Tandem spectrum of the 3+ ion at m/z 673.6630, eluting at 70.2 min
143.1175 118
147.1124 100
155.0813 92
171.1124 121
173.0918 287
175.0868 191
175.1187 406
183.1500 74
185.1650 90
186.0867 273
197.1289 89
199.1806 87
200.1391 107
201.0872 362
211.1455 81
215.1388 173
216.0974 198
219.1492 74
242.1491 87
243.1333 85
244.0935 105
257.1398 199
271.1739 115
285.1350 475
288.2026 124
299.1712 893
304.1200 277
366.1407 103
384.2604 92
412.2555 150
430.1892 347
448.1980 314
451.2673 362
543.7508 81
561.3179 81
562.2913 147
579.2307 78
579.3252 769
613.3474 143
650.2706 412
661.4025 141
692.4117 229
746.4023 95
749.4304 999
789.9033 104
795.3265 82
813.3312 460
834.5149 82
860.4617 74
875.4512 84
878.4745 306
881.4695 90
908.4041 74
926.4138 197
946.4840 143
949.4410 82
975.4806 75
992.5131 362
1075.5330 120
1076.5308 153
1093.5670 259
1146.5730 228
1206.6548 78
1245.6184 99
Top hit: HFYW(ox)YLTNEGIQYLR - 90%
Elemental formula: C97H131N23O25
Calculated monoisotopic mass: 2017.9686 Da
Explained intensity: 68%
Taxon: Bos taurus
Neutral mass: 2017.967 Da
Residues whose order the peaks leave open: H1-F2
Fragment ions:
internal GI-CO	143.1175
internal GI	171.1124
y1	175.1187
internal LT-H2O	197.1289
internal LT	215.1388
internal TN	216.0974
internal IQ	242.1491
internal NE	244.0935
a2	257.1398
y2-NH3	271.1739
b2	285.1350
y2	288.2026
internal GIQ	299.1712
b3-H2O	430.1892
b3	448.1980
y3	451.2673
y4-H2O	561.3179
y4-NH3	562.2913
y4	579.3252
b4	650.2706
y5	692.4117
y6	749.4304
b5-H2O	795.3265
b5	813.3312
y7-H2O	860.4617
y7	878.4745
b6-H2O	908.4041
b6	926.4138
y8-NH3	975.4806
y8	992.5131
y9-NH3	1076.5308
y9	1093.5670
y10	1206.6548

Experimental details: Biological source: Bos taurus. Proteolysis: trypsin. Peptides were fragmented with HCD and the spectra were recorded on Q Exactive HF.